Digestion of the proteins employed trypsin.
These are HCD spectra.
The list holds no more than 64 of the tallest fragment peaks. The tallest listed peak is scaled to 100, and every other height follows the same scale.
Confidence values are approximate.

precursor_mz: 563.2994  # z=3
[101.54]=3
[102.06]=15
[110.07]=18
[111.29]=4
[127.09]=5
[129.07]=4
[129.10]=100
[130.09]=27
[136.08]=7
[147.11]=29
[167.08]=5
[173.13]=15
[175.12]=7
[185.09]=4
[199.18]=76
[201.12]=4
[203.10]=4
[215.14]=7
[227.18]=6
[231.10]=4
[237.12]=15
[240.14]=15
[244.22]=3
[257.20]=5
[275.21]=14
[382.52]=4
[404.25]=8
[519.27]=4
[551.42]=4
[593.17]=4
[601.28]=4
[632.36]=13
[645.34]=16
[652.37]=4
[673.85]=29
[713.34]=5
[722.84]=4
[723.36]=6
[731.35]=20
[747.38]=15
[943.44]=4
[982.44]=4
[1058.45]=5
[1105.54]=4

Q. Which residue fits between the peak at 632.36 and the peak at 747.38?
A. Difference 115.02, in line with aspartate (D) (residue mass 115.03).

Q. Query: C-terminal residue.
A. Residue: lysine (K).

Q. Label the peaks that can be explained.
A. 102.06 [Imm-E], 129.10 [y1-H2O], 130.09 [y1-NH3], 147.11 [y1], 167.08 [internal PS-H2O], 185.09 [internal PS], 199.18 [a2], 203.10 [internal TE-CO], 227.18 [b2], 231.10 [internal TE], 257.20 [y2-H2O], 275.21 [y2], 404.25 [y3], 519.27 [y4], 632.36 [y5], 645.34 [y11++], 673.85 [y12++], 722.84 [y13-NH3++], 731.35 [y13++], 747.38 [y6]

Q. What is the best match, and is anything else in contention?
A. LLDGPSTEKDLDEKK
Posterior probability: 0.99
Other candidates: none

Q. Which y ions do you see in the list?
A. y1, y2, y3, y4, y5, y6, y11, y12 and y13.